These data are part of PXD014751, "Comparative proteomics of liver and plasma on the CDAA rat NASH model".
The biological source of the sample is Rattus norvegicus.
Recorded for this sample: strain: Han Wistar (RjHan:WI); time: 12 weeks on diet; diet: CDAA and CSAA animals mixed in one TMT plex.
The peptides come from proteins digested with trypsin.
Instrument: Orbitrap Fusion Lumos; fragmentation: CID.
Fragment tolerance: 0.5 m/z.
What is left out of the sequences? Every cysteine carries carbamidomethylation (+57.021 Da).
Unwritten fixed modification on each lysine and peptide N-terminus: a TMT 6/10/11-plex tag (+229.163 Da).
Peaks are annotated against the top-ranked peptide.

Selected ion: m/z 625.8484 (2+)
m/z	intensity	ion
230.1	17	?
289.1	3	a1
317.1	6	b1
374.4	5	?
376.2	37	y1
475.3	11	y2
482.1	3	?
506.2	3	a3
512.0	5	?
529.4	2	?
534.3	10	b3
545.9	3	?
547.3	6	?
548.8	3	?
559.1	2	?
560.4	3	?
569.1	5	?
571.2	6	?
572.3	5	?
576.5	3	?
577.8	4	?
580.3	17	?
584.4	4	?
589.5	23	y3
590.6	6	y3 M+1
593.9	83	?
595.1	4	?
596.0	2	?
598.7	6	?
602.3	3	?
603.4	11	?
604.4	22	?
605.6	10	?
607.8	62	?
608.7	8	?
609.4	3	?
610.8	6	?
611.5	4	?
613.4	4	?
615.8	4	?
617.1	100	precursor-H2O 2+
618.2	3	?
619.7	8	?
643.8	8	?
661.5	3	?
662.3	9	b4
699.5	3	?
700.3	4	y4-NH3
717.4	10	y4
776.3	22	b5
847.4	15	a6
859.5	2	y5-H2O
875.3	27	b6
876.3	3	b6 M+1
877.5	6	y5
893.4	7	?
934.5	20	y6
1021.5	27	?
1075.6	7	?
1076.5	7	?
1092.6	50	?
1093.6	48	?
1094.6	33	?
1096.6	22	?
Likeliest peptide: SGCQNVK, very strong
Molecular formula: C46[13C]8H93N13[15N]2O16S
Monoisotopic mass: 1249.6855 Da
Precursor error: -2.6 ppm
Share of listed intensity explained: 36%
Protein: 2-Hydroxyacid oxidase 1 (Hao1, B0BNF9)
Location: 347-353
Protein's organism: Rattus norvegicus
Precursor neutral mass: 1249.682 Da